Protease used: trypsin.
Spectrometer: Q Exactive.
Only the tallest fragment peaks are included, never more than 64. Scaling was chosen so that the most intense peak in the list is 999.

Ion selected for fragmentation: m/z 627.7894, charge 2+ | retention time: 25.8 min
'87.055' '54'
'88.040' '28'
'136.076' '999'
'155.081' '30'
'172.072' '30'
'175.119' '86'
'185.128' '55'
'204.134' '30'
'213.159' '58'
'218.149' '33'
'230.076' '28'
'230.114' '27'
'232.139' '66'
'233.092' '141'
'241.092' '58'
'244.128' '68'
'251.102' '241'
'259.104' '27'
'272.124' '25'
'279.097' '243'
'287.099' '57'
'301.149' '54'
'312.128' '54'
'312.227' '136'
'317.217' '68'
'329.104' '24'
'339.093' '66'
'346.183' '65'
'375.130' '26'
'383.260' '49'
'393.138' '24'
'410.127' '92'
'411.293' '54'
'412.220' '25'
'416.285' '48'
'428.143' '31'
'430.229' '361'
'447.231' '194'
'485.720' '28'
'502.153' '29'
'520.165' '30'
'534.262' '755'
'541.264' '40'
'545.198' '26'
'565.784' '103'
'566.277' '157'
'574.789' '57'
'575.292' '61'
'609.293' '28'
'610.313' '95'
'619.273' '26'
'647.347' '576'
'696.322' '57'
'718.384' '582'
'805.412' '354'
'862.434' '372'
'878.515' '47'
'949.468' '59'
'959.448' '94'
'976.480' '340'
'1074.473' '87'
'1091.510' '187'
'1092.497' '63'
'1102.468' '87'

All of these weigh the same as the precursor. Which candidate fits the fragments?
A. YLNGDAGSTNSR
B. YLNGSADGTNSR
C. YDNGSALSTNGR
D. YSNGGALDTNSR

Which one? C, YDNGSALSTNGR.

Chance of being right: 99%
Peak identities: 87.055 (immonium N), 88.040 (immonium D), 136.076 (immonium Y), 172.072 (int(NG)), 175.119 (y1), 185.128 (int(AL)), 230.076 (int(DN)), 232.139 (y2), 241.092 (int(NGS-H2O)), 251.102 (a2), 259.104 (int(NGS)), 279.097 (b2), 287.099 (int(DNG)), 346.183 (y3), 375.130 (b3-H2O), 393.138 (b3), 447.231 (y4), 520.165 (b5-NH3), 534.262 (y5), 619.273 (p-NH3++), 647.347 (y6), 718.384 (y7), 805.412 (y8), 862.434 (y9), 959.448 (y10-NH3), 976.480 (y10), 1074.473 (y11-NH3), 1091.510 (y11)